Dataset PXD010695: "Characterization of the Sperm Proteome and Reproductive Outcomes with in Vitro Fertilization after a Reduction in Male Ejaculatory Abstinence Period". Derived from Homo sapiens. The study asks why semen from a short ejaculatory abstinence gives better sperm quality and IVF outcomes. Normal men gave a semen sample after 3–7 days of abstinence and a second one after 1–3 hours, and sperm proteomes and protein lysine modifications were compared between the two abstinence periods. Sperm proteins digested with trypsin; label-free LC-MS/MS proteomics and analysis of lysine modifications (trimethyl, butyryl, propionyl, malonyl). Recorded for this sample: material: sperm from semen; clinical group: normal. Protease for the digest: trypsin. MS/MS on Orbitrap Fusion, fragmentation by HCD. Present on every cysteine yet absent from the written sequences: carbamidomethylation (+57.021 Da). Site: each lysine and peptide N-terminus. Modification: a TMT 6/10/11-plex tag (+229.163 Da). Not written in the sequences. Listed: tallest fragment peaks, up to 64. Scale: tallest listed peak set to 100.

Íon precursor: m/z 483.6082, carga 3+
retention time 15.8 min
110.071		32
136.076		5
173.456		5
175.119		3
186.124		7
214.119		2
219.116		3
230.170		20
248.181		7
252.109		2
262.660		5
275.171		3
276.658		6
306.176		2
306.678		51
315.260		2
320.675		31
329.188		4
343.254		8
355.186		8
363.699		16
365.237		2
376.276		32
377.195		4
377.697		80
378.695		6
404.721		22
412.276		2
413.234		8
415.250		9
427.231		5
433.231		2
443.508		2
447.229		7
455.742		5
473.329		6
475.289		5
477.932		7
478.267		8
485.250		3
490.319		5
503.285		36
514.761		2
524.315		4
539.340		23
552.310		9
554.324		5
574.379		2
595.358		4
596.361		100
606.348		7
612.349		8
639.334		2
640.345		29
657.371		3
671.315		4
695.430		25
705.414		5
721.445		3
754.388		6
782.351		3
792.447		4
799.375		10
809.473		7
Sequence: LCHNVGYK - 99%
Chemical formula: C59[13C]8H107N15[15N]2O16S
Monoisotopic mass: 1447.8011 Da
Mass error: +1.1 ppm
Backbone bonds with an ion: 7 of 7
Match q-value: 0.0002
From protein: Secreted frizzled-related protein 1 (SFRP1, Q8N474)
Protein positions: 67-74
Precursor neutral mass: 1447.803 Da
Stretches of unproven order: none
What each peak is: 110.071 = imm. H, 136.076 = imm. Y, 186.124 = int. NV-CO, 214.119 = int. NV, 230.170 = tag ion, 252.109 = int. HN, 315.260 = a1, 320.675 = b3++, 343.254 = b1, 376.276 = y1, 377.697 = b4++, 427.231 = b5++, 447.229 = b6-NH3++, 455.742 = b6++, 475.289 = a2, 477.932 = parent-NH3+++, 478.267 = parent-NH3+++ 13C, 503.285 = b2, 539.340 = y2, 596.361 = y3, 612.349 = a3, 640.345 = b3, 695.430 = y4, 754.388 = b4, 792.447 = y5-NH3, 809.473 = y5